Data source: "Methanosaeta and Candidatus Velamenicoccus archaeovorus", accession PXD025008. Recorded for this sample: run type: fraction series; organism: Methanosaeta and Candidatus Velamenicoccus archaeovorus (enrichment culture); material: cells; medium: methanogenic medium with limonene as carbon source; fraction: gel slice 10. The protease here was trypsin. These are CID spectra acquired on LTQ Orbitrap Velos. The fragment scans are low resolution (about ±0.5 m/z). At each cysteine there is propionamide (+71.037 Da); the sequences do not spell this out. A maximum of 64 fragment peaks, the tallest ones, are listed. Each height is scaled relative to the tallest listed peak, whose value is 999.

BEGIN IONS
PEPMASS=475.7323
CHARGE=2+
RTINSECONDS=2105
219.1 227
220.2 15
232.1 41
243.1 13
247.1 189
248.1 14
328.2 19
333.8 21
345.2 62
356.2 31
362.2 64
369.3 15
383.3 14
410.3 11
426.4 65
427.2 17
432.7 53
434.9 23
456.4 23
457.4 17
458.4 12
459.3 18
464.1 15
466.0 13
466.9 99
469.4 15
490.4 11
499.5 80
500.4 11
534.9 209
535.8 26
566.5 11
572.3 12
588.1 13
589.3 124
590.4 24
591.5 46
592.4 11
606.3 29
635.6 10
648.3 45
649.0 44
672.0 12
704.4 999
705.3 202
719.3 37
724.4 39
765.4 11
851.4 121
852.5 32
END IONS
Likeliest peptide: VFDDELGR
Estimated confidence: 0.99
Elemental formula: C41H63N11O15 | Calculated mass: 949.4505 Da | Precursor error: -0.5 ppm | Intensity explained: 72%
Fragment assignments:
* 219.1 = a2
* 232.1 = y2
* 247.1 = b2
* 345.2 = y3
* 362.2 = b3
* 426.4 = y7++
* 456.4 = y4-H2O
* 466.9 = p-H2O++
* 589.3 = y5
* 590.4 = y5 iso1
* 606.3 = b5
* 704.4 = y6
* 705.3 = y6 iso1
* 719.3 = b6
* 851.4 = y7
* 852.5 = y7 iso1